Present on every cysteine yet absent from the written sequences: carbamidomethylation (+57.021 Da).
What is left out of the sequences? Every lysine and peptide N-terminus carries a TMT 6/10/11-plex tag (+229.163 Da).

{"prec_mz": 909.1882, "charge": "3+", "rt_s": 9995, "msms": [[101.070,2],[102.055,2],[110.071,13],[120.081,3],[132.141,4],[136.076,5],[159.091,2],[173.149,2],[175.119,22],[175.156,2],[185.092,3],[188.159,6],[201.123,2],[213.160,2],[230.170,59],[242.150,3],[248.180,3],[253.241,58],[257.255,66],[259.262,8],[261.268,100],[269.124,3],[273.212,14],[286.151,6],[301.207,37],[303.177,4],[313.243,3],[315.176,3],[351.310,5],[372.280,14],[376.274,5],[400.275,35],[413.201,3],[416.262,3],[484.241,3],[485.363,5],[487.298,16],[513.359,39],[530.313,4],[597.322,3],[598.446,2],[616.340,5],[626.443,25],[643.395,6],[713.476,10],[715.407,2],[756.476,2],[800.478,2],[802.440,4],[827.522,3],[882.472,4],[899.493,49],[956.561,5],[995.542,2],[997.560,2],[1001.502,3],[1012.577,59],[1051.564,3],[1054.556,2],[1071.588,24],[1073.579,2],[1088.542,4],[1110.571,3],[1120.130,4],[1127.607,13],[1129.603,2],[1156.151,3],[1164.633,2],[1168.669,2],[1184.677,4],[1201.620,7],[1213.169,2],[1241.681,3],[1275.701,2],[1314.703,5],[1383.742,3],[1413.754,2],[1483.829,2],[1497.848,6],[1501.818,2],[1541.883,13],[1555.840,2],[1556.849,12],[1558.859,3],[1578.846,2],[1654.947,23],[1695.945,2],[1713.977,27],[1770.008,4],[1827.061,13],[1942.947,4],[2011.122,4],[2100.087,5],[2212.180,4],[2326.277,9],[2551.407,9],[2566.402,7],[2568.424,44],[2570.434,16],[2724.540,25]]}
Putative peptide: AVLLSNEDLGKDLPSVEALQR
ID confidence: 99%
Mods: only the fixed ones
Formula: C114[13C]8H207N29[15N]2O38
Theoretical neutral mass: 2724.5427 Da
Error: +0.0 ppm
Backbone bonds with an ion: 20 of 20
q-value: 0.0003
Source protein: Spectrin beta (MGAL_10B013997, A0A8B6ERW8)
Stretches of unproven order: none
Interpreted peaks: 1012.577 [y9], 230.170 [cleaved tag], 899.493 [y8], 513.359 [b3], 301.207 [b1], 400.275 [b2], 1713.977 [b12], 626.443 [b4], 1071.588 [b8], 175.119 [y1], 487.298 [y4], 372.280 [a2], 273.212 [a1], 1827.061 [b13], 1541.883 [y12], 1127.607 [y10], 713.476 [b5], 2326.277 [y19], 643.395 [internal-DLGK], 286.151 [y2-NH3], 485.363 [a3], 616.340 [y5], 956.561 [b7], 530.313 [internal-GKD], 1120.130 [b17²⁺], 802.440 [y7], 1184.677 [b9], 1770.008 [y14], 882.472 [y8-NH3], 303.177 [y2], 242.150 [internal-LQ], 827.522 [b6], 416.262 [y3], 1110.571 [y10-NH3], 413.201 [internal-DLPS], 484.241 [internal-PSVEA], 1241.681 [b10], 185.092 [internal-PS], 597.322 [internal-PSVEAL], 1213.169 [y20²⁺], 102.055 [E immonium], 715.407 [y6], 201.123 [internal-LS], 101.070 [Q immonium], 598.446 [a4], 997.560 [b15-NH3²⁺], 213.160 [internal-VL], 1054.556 [b8-NH3], 995.542 [y9-NH3]

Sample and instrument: organism=Mytilus galloprovincialis. Conditions of this sample: run type: fraction series; material: gills; mixed conditions: control, solvent control (acetone) and TDCPP 10 µg/L at 7 and 28 days; extract: high pH reversed-phase peptide fraction; fraction: fraction 5. Digested with trypsin. Source instrument: LTQ Orbitrap Elite.